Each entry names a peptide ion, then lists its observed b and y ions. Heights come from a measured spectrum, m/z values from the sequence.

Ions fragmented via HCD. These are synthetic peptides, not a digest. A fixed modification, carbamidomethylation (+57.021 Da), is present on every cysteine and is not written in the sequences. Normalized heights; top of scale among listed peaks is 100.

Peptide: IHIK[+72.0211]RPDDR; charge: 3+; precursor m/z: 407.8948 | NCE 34
175.119 79 y1
251.150 43 b2
251.616 3 y4++
290.146 100 y2
329.667 6 y5++
364.234 2 b3
405.173 5 y3
429.725 32 y6++
486.267 94 y7++
502.226 30 y4
554.797 30 y8++

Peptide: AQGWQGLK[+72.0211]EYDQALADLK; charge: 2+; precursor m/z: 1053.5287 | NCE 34
147.113 28 y1
200.103 100 b2
257.124 95 b3
260.197 72 y2
375.224 27 y3
443.204 21 b4
446.261 57 y4
559.345 47 y5
571.262 18 b5
630.382 36 y6
758.441 30 y7
873.468 31 y8
1036.531 61 y9
1165.573 68 y10
1365.690 68 y11
1478.774 15 y12
1535.795 83 y13
1663.854 20 y14

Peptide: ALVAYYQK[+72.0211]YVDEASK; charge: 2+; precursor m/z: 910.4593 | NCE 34
147.113 21 y1
185.128 100 b2
234.145 22 y2
284.197 81 b3
305.182 17 y3
355.234 35 b4
434.225 21 y4
518.297 6 b5
549.251 38 y5
648.320 33 y6
811.383 55 y7
1011.499 41 y8
1139.558 21 y9
1302.621 42 y10
1465.685 24 y11
1536.722 19 y12
1635.790 4 y13

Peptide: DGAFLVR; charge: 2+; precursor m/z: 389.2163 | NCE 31
173.056 75 b2
175.119 24 y1
244.093 29 b3
267.674 11 y4++
274.187 30 y2
303.192 1 y5++
387.271 64 y3
391.161 3 b4
504.245 1 b5
534.340 100 y4
603.314 1 b6
605.377 22 y5
662.398 5 y6

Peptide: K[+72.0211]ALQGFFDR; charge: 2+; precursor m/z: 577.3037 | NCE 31
175.119 55 y1
272.160 77 b2
290.146 6 y2
359.200 3 b6++
385.185 1 y6++
385.245 55 b3
437.214 12 y3
477.246 2 y8++
490.248 1 b8++
513.303 7 b4
570.325 7 b5
584.283 12 y4
641.304 74 y5
769.363 43 y6
882.447 100 y7
953.484 32 y8
979.488 1 b8

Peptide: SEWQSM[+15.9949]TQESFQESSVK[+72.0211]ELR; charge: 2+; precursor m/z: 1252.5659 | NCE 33
175.119 73 y1
217.082 16 b2
288.203 54 y2
403.161 33 b3
417.246 27 y3
617.362 67 y4
803.462 27 y6
890.494 71 y7
1019.537 70 y8
1147.595 59 y9
1294.664 57 y10
1381.696 100 y11
1510.738 52 y12
1638.797 25 y13
1739.845 45 y14

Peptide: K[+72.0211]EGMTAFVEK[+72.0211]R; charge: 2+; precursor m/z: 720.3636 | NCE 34
175.119 15 y1
330.166 25 b2
375.235 20 y2
387.187 45 b3
411.229 1 y6++
504.278 13 y3
518.228 3 b4
603.346 16 y4
619.276 1 b5
690.313 1 b6
750.414 27 y5
821.452 30 y6
922.499 54 y7
1053.540 12 y8
1110.561 100 y9
1239.604 25 y10